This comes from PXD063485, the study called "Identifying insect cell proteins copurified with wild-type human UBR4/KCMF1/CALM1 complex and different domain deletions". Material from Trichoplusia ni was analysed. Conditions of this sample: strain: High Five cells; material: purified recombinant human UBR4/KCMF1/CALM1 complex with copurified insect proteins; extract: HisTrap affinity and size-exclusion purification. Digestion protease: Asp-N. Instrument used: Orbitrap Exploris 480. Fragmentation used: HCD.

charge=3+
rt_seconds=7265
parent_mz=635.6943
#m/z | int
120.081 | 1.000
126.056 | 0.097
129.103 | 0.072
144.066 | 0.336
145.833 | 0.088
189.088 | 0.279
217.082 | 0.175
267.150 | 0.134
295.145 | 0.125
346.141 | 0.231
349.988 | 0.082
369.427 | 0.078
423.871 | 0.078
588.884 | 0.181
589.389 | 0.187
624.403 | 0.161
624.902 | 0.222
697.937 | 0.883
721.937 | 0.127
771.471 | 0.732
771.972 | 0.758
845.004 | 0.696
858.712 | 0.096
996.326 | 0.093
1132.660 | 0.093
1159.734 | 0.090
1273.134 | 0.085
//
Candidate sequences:
#1 DTFFFAPRPLRNLVLV, 90%
Chemical formula: C92H141N23O21; Calculated monoisotopic mass: 1904.0672 Da; Mass error: -3.2 ppm; Intensity explained: 82%; Bond coverage: 5 of 15; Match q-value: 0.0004; Source protein: Splicing factor 3B subunit 3 (LOC113496785, A0A7E5VUV2); Residues: 383-398; Taxon: Trichoplusia ni
Annotated peaks:
588.884	y10(2+)
624.403	y11(2+) +A
697.937	y12(2+) +F
771.471	y13(2+) +F
845.004	y14(2+) +F
217.082	b2 +DT
1159.734	y10-NH3
346.141	b3-H2O
189.088	a2
267.150	internal-FF-CO
295.145	internal-FF
120.081	imm. F
589.389	y10(2+) isotope
624.902	y11(2+) isotope
771.972	y13(2+) isotope